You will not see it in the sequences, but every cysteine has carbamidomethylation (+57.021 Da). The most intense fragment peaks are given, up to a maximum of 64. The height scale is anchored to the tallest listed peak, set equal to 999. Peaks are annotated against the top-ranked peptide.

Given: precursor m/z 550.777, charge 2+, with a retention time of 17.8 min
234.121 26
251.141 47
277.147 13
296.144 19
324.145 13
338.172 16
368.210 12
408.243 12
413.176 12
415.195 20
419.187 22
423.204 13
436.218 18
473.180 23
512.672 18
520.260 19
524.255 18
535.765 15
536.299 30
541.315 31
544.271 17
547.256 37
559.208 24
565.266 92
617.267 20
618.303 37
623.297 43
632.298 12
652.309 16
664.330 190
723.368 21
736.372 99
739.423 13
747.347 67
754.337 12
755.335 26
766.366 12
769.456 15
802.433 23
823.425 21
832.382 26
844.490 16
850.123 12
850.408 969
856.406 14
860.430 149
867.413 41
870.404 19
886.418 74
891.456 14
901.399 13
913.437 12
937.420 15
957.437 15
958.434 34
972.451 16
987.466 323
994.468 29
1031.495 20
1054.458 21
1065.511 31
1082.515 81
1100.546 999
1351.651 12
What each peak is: 436.22 [y4], 565.27 [y5 +E], 664.33 [y6 +V], 850.41 [y7 +W], 987.47 [y8 +H], 536.30 [b4], 736.37 [b6 +EA], 867.41 [b7 +M], 547.26 [y5-H2O], 1100.55 [prec], 324.15 [int(HW)], 415.20 [int(WVE)]
Best candidate: LHWVEAMSK
Confidence in the match: 99%
Other contenders: none found
Mods: none
Elemental formula: C50H77N13O13S
Monoisotopic mass: 1099.5485 Da
Bond coverage: 7 of 8
From protein: V-type proton ATPase subunit a (PDIGIT_LOCUS3810, A0A9W4U7K6)
Neutral mass: 1099.539 Da
Stretches of unproven order: S8-K9

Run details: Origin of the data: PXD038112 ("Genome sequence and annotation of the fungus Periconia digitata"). Species: Periconia digitata. Recorded for this sample: strain: Y3 (CNCM I-4278); material: mycelium. Proteins were proteolysed with trypsin. The data come from timsTOF Pro.